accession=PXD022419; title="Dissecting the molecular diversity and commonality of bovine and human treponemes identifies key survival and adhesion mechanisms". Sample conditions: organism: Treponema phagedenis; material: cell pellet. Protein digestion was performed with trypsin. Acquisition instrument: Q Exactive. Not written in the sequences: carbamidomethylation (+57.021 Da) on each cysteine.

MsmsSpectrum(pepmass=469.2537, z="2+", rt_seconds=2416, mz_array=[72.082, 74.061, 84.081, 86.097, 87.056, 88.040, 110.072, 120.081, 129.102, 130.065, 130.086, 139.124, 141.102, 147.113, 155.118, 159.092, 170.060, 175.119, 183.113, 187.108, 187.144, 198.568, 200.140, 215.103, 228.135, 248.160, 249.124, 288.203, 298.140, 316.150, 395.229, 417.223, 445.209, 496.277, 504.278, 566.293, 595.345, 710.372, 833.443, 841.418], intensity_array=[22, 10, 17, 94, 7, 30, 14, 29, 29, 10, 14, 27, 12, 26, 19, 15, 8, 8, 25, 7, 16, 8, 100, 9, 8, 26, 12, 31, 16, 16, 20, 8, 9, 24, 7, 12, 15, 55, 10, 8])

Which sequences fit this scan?
NIDVTFTK [99%]

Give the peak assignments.
147.113 = y1; 248.160 = y2; 395.229 = y3; 496.277 = y4; 595.345 = y5; 710.372 = y6; 228.135 = b2; 129.102 = y1-H2O; 130.086 = y1-NH3; 87.056 = a1; 200.140 = a2; 187.108 = int DV-CO; 215.103 = int DV; 249.124 = int TF; 298.140 = int DVT-H2O; 316.150 = int DVT; 72.082 = V immonium; 74.061 = T immonium; 84.081 = K-NH3 immonium; 86.097 = L/I immonium; 88.040 = D immonium; 120.081 = F immonium

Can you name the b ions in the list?
b2.

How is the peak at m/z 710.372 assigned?
The peak at m/z 710.372 comes from y6, that is, the last 6 residues (DVTFTK), charge 1+.

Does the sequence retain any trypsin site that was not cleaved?
No.

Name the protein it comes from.
PilZ domain-containing protein (FUT82_13145, A0A0B7GVR4, Treponema phagedenis), residues 18 to 25.